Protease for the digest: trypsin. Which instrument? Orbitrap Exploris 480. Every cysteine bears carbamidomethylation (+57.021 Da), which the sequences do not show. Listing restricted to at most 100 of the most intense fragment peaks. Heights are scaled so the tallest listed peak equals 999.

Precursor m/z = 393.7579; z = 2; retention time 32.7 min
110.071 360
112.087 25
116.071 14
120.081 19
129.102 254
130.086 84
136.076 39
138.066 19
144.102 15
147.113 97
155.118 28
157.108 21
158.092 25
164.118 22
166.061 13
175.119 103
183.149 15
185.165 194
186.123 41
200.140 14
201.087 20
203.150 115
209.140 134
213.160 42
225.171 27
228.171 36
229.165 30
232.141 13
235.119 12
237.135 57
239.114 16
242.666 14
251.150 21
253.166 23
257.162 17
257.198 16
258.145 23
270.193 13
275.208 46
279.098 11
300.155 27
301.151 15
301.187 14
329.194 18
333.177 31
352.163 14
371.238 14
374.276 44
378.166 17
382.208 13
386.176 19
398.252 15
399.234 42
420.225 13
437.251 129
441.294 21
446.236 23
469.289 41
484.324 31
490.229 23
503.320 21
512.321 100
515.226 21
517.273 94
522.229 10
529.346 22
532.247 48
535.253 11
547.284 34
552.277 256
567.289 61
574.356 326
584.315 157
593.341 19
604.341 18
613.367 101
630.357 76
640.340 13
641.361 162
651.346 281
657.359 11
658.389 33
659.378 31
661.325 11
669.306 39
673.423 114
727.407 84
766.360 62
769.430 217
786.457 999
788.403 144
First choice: LVAEVKK, near certain
Formula: C36H67N9O10
Calculated monoisotopic mass: 785.5011 Da
Intensity explained: 20%
Backbone bonds with an ion: 6 of 6
Annotation: y1-H2O (129.102), y1-NH3 (130.086), y1 (147.113), a2 (185.165), b2 (213.160), y2-H2O (257.198), y2 (275.208), y3 (374.276), y4 (503.320), y5 (574.356), y6 (673.423)